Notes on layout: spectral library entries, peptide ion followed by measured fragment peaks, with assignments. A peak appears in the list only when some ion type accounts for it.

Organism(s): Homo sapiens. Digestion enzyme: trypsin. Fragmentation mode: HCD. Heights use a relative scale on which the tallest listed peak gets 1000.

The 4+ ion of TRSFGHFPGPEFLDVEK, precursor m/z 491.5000
1. 110.0721 (46) imm(H)
2. 120.0820 (650) imm(F)
3. 127.0874 (14) int. PG-CO
4. 129.1034 (144) y1-H2O
5. 130.0872 (66) y1-NH3
6. 147.1140 (116) y1
7. 155.0826 (41) int. PG
8. 187.1094 (84) int. DV-CO
9. 199.1095 (23) int. PE-CO
10. 201.1251 (49) int. LD-CO
11. 215.1041 (55) int. DV
12. 227.1046 (102) int. PE
13. 229.1203 (60) int. LD
14. 233.1661 (78) int. FL-CO
15. 258.1464 (146) y2-H2O
16. 261.1620 (36) int. FL
17. 276.1574 (131) y2
18. 284.1273 (39) int. GPE
19. 329.8304 (12) b9^3
20. 342.1573 (13) int. FGH
21. 343.6747 (162) b6^2
22. 345.1875 (12) b3
23. 374.1734 (43) int. PEF
24. 375.2253 (132) y3
25. 376.1919 (42) int. FLD
26. 381.1803 (172) int. PGPE
27. 417.2088 (214) b7^2
28. 465.7367 (58) b8^2
29. 485.2448 (46) b9-H2O^2
30. 494.2473 (1000) b9^2
31. 505.2364 (12) int. EFLD
32. 528.2496 (23) int. PGPEF
33. 549.2856 (34) b5
34. 603.3396 (273) y5
35. 607.2964 (469) b11^2
36. 671.8228 (43) b12-H2O^2
37. 680.8326 (130) b12^2
38. 686.3426 (261) b6
39. 750.4055 (195) y6
40. 805.4150 (134) a7
41. 833.4117 (329) b7
42. 861.4410 (51) y7-H2O
43. 879.4531 (40) y7
44. 987.4917 (52) b9
How sure: 99%